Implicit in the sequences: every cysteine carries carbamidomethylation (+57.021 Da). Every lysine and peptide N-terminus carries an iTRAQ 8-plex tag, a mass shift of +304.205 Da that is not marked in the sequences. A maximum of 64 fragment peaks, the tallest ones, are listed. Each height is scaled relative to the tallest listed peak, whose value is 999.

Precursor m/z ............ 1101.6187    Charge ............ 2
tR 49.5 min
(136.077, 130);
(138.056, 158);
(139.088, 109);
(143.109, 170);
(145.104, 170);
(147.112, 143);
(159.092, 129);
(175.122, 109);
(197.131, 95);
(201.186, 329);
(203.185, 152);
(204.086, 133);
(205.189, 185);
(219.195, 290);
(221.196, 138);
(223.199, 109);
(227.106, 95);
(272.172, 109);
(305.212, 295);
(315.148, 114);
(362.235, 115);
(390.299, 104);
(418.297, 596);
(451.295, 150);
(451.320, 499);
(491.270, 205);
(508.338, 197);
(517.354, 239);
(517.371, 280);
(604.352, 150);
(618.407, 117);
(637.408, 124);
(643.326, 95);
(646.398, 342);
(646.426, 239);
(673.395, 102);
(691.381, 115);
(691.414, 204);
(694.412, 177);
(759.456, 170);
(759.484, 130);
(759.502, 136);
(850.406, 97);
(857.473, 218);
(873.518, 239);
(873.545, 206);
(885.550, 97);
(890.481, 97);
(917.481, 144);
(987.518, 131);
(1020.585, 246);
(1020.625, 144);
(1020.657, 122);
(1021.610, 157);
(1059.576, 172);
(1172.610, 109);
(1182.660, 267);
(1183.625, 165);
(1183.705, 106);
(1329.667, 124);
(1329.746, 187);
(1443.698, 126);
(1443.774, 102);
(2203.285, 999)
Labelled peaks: imm Y = 136.08, imm W = 159.09, whole tag = 305.21, a1+ = 390.30, b1+ = 418.30, y1+ = 451.32, b2+ = 517.37, a3+ = 618.41, y2+ = 637.41, b3+ = 646.40, y3+ = 694.41, b4+ = 759.48, y4+ = 857.47, b5+ = 873.55, b6+ = 1020.59, y7+ = 1182.66, y9+ = 1443.77
Sequence: LVEINFPVEYGWK
Confidence: 99%
Monoisotopic mass: 2201.2346 Da | Precursor mass error: -5.3 ppm | Intensity explained: 33% | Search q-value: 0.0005 | From protein: Ring finger protein 213 (RNF213, A0ABI7Z923) | Taxon: Felis catus

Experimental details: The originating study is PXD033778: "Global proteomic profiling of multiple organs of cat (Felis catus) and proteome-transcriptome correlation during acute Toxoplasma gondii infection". Source organism: Felis catus. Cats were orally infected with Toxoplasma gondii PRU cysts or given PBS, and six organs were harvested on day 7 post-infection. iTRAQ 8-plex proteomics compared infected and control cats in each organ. Conditions of this sample: time: 7 days post-infection. Digestion was done with trypsin. Spectrometer: TripleTOF 5600.